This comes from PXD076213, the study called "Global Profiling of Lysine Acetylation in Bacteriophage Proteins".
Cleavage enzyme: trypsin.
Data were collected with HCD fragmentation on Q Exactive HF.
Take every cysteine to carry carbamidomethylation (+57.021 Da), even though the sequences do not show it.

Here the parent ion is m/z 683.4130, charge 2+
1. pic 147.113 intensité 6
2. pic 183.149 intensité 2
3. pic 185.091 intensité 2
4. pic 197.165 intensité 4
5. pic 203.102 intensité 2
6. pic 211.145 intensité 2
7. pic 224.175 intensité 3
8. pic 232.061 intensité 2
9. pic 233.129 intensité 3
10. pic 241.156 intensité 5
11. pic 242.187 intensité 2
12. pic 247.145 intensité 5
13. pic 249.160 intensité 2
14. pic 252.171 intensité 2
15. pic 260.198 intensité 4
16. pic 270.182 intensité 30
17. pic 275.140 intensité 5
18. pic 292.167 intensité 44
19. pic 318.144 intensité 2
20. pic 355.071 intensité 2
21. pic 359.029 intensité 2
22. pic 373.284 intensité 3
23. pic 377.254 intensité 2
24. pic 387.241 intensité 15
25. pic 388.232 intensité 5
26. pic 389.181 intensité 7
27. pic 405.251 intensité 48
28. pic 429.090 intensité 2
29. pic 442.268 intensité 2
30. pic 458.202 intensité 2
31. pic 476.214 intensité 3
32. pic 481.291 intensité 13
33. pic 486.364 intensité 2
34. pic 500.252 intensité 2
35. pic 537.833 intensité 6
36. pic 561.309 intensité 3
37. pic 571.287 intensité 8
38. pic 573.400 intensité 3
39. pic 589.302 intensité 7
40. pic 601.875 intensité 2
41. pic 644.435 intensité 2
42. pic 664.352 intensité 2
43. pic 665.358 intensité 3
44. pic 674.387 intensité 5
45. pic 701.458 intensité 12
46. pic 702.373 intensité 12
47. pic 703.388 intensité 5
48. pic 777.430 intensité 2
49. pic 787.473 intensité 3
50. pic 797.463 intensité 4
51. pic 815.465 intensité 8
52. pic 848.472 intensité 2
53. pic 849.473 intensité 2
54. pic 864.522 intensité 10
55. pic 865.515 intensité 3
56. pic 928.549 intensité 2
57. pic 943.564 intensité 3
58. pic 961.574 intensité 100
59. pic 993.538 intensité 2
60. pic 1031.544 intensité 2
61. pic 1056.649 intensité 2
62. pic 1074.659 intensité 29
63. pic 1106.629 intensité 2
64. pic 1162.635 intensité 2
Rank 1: YKLPYGASILIK (50%); alternatively YKLPYGASILLK (50%)
Leucine and isoleucine cannot be told apart here.
Measured neutral mass: 1364.811 Da
Peak identities (first sequence): 147.113 y1+, 260.198 y2+, 373.284 y3+, 486.364 y4+, 573.400 y5+, 644.435 y6+, 701.458 y7+, 864.522 y8+, 961.574 y9+, 481.291 y9++, 1074.659 y10+, 537.833 y10++, 601.875 y11++, 292.167 b2+, 405.251 b3+, 993.538 b9+, 1106.629 b10+, 242.187 y2-H2O+, 943.564 y9-H2O+, 1056.649 y10-H2O+, 275.140 b2-NH3+, 387.241 b3-H2O+, 377.254 a3+, 183.149 internal LP-CO, 211.145 internal LP, 318.144 internal PYG, 389.181 internal PYGA, 476.214 internal PYGAS, 589.302 internal PYGASI